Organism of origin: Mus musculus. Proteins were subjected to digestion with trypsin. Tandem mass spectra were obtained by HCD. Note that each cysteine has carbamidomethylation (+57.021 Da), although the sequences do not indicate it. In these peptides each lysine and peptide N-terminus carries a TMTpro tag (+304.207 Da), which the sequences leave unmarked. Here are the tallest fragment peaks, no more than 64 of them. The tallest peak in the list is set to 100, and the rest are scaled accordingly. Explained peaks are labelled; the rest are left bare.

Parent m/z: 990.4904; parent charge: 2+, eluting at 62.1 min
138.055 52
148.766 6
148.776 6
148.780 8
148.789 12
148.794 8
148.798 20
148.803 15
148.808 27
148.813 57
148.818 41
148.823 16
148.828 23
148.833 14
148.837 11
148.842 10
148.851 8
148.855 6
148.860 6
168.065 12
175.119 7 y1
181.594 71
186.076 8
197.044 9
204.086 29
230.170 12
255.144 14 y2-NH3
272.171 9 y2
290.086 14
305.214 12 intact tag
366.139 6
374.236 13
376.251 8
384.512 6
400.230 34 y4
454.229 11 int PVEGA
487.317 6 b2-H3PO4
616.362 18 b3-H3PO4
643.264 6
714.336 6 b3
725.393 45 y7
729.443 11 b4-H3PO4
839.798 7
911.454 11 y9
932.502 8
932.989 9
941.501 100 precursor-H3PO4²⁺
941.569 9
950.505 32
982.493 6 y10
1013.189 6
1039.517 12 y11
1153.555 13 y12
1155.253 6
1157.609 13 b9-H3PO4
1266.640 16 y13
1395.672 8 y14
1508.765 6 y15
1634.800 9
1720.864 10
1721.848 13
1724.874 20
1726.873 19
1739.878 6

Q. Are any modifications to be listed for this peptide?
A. Yes, it bears phosphorylation on S1.

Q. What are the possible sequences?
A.
1) S(ph)LELNGAGEPVEGAPR (confidence 99%)

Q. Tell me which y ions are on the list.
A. y1, y2, y4, y7, y9, y10, y11, y12, y13, y14 and y15.

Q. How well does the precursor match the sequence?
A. With a calculated m/z of 990.4916, the error comes to -1.2 ppm.

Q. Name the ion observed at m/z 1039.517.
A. At m/z 1039.517: y11, corresponding to the last 11 residues (GAGEPVEGAPR), charge 1+.